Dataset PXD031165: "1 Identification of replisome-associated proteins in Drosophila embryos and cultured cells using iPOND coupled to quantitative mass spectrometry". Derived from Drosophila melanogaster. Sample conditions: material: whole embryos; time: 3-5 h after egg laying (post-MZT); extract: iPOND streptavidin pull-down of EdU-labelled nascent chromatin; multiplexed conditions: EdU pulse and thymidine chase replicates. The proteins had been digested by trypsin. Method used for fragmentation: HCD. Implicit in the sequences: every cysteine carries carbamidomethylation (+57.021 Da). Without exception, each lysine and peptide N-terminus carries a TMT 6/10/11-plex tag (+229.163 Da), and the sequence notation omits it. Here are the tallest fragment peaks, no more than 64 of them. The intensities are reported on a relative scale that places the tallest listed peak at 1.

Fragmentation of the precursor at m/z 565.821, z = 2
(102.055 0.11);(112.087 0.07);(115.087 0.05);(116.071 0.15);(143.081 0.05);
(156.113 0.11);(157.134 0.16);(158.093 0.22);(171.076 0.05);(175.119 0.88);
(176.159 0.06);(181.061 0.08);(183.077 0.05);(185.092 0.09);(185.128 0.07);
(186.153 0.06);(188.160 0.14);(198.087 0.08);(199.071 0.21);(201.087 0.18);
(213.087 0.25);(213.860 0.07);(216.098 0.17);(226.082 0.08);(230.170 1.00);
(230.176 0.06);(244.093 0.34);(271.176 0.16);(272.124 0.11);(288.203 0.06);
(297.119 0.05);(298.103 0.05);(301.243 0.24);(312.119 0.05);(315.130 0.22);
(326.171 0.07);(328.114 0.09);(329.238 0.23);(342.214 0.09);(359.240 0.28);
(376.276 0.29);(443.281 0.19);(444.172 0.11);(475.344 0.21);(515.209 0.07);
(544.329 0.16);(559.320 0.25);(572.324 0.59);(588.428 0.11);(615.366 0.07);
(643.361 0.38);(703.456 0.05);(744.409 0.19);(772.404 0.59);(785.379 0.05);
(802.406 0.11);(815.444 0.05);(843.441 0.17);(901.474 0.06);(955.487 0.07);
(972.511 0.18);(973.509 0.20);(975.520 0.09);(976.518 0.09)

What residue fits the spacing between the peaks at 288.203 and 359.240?
The gap amounts to 71.037; the matching residue is alanine (A) at residue mass 71.037.

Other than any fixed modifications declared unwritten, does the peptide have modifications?
No, there is none to report.

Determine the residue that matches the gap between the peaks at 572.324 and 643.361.
Observed difference: 71.037. Matching residue: alanine (A). Residue mass: 71.037.

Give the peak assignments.
  175.119 y1
  288.203 y2
  359.240 y3
  559.320 y5
  802.406 y7
  329.238 b1
  443.281 b2
  572.324 b3
  643.361 b4
  772.404 b5
  843.441 b6
  158.093 y1-NH3
  271.176 y2-NH3
  342.214 y3-NH3
  785.379 y7-NH3
  301.243 a1
  544.329 a3
  615.366 a4
  744.409 a5
  815.444 a6
  157.134 int(AI-CO)
  183.077 int(EA-H2O)
  185.128 int(AI)
  201.087 int(EA)
  216.098 int(NE-CO)
  226.082 int(NE-H2O)
  244.093 int(NE)
  272.124 int(AEA)
  297.119 int(NEA-H2O)
  315.130 int(NEA)
  444.172 int(NEAE)
  102.055 immonium E
  112.087 immonium R-NH3
  230.170 whole tag

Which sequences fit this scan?
- VNEAEAIR, very high

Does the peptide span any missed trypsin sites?
No, none.

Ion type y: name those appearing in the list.
y1, y2, y3, y5 and y7.

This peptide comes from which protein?
Ubiquitin-conjugating enzyme E2 N (ben, P35128), residues 131 to 138.